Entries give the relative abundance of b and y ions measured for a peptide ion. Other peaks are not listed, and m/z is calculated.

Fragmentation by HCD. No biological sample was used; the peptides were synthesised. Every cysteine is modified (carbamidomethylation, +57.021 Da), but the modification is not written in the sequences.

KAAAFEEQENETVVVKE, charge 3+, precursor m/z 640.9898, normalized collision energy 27
148.060 52 y1
271.176 9 b3
276.155 100 y2
342.214 23 b4
374.187 10 b7^2+
375.224 48 y3
438.217 10 b8^2+
474.292 53 y4
489.282 37 b5
523.772 10 y9^2+
573.361 37 y5
618.325 43 b6
624.281 24 b11^2+
674.408 41 y6
674.804 13 b12^2+
724.339 12 b13^2+
747.367 38 b7
803.451 18 y7
861.415 11 y15^2+
875.426 27 b8
896.934 11 y16^2+
917.494 27 y8
1004.468 25 b9
1046.536 27 y9

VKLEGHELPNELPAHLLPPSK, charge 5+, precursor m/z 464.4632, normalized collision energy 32
147.113 12 y1
214.629 3 y4^2+
228.171 9 b2
234.145 9 y2
320.527 3 y9^3+
331.198 18 y3
332.692 3 b6^2+
341.255 3 b3
396.242 50 y7^2+
397.214 10 b7^2+
401.236 3 y11^3+
416.219 2 b11^3+
428.250 96 y4
431.761 13 y8^2+
453.756 27 b8^2+
470.297 1 b4
480.287 100 y9^2+
502.282 11 b9^2+
536.829 6 y10^2+
541.334 19 y5
559.304 33 b10^2+
593.325 1 b16^3+
623.825 25 b11^2+
654.419 15 y6
664.378 4 b6
791.477 7 y7
793.420 9 b7
862.515 4 y8
889.483 2 b16^2+
906.504 24 b8
1117.600 3 b10

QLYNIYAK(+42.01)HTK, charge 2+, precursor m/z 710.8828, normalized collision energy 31
147.113 4 y1
242.150 29 b2
248.160 12 y2
385.219 33 y3
405.213 20 b3
451.758 2 y7^2+
508.780 3 y8^2+
519.256 7 b4
555.325 25 y4
590.311 7 y9^2+
626.362 40 y5
632.340 5 b5
646.854 3 y10^2+
789.425 100 y6
795.404 3 b6
902.509 34 y7
1016.552 43 y8
1179.616 65 y9
1292.700 4 y10

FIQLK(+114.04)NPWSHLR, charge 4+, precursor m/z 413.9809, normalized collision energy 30
175.119 14 y1
213.135 4 y3^2+
256.651 4 y4^2+
261.160 15 b2
265.814 11 y6^3+
288.203 10 y2
349.690 6 y5^2+
389.218 28 b3
398.217 58 y6^2+
422.235 1 y9^3+
425.262 20 y3
455.238 9 y7^2+
502.302 3 b4
512.294 100 y4
576.307 4 y8^2+
632.849 5 y9^2+
698.373 35 y5
744.440 2 b5
795.426 31 y6
909.469 8 y7

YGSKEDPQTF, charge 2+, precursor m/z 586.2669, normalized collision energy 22
166.086 19 y1
221.092 9 b2
267.134 71 y2
308.124 2 b3
389.174 2 b7^2+
436.219 2 b4
453.204 35 b8^2+
492.245 21 y4
503.727 100 b9^2+
565.262 4 b5
607.272 2 y5
680.289 41 b6
777.341 4 b7
864.410 2 y7
905.400 85 b8
951.442 8 y8
1006.448 16 b9
1008.463 7 y9

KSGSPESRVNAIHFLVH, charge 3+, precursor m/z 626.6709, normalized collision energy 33
156.077 100 y1
216.134 2 b2
255.145 20 y2
360.188 1 b4
368.229 5 y3
515.298 4 y4
557.286 3 b11^2+
586.283 1 b6
613.828 7 b12^2+
646.865 2 y11^2+
652.357 3 y5
682.357 17 b13^2+
755.892 10 b14^2+
759.912 3 y13^2+
803.428 1 y14^2+
812.434 5 b15^2+
831.939 3 y15^2+
861.968 2 b16^2+
875.455 7 y16^2+
1226.649 2 b12

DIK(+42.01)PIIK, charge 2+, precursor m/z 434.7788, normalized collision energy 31
147.113 31 y1
229.118 16 b2
260.197 53 y2
320.723 21 y5^2+
373.281 10 y3
377.265 5 y6^2+
399.224 21 b3
470.334 89 y4
609.361 2 b5
640.439 100 y5

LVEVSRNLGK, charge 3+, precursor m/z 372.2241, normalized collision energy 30
147.113 62 y1
204.134 60 y2
213.160 28 b2
294.185 5 y5^2+
317.218 9 y3
337.701 13 y6^2+
387.235 51 y7^2+
431.261 5 y4
451.756 100 y8^2+
501.291 58 y9^2+
587.362 7 y5
674.394 93 y6
773.463 69 y7
798.447 7 b7
902.505 23 y8

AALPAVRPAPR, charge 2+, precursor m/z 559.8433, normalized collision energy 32
143.081 22 b2
175.119 25 y1
256.166 19 b3
272.172 7 y2
298.685 1 y5^2+
353.218 3 b4
424.255 45 b5
432.264 100 y8^2+
440.262 42 y4
488.806 39 y9^2+
523.324 4 b6
524.325 12 y10^2+
596.363 4 y5
679.425 22 b7
695.431 3 y6
766.468 4 y7
847.515 36 b9
863.521 43 y8
944.568 10 b10
976.605 1 y9

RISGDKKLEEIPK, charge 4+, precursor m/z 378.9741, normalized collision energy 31
122.586 4 y2^2+
147.113 34 y1
244.166 100 y2
270.192 28 b2
328.874 2 y8^3+
343.201 2 b9^3+
357.224 8 b3
367.217 3 y9^3+
386.216 9 b10^3+
393.235 11 b7^2+
414.246 13 b4
423.910 3 b11^3+
428.761 3 y7^2+
449.777 12 b8^2+
486.292 5 y4
492.808 5 y8^2+
514.298 14 b9^2+
529.273 35 b5
550.322 2 y9^2+
578.832 69 y10^2+
615.335 4 y5
622.348 4 y11^2+
635.362 25 b11^2+
657.368 13 b6
728.419 2 y6
785.463 4 b7
856.514 3 y7

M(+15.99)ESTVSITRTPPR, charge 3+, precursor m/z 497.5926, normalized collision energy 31
175.119 8 y1
277.085 9 b2
364.117 2 b3
364.214 5 y6^2+
369.224 4 y3
420.756 6 y7^2+
464.272 49 y8^2+
470.272 10 y4
513.806 24 y9^2+
564.330 35 y10^2+
607.846 100 y11^2+
672.367 28 y12^2+

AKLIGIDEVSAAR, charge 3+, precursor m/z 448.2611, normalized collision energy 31
175.119 10 y1
200.139 1 b2
202.616 4 y4^2+
246.156 9 y2
252.150 1 y5^2+
313.223 6 b3
317.193 14 y3
404.225 100 y4
426.307 10 b4
483.329 20 b5
503.294 29 y5
596.413 13 b6
632.336 12 y6
711.440 17 b7
747.363 13 y7
840.483 28 b8
939.551 2 b9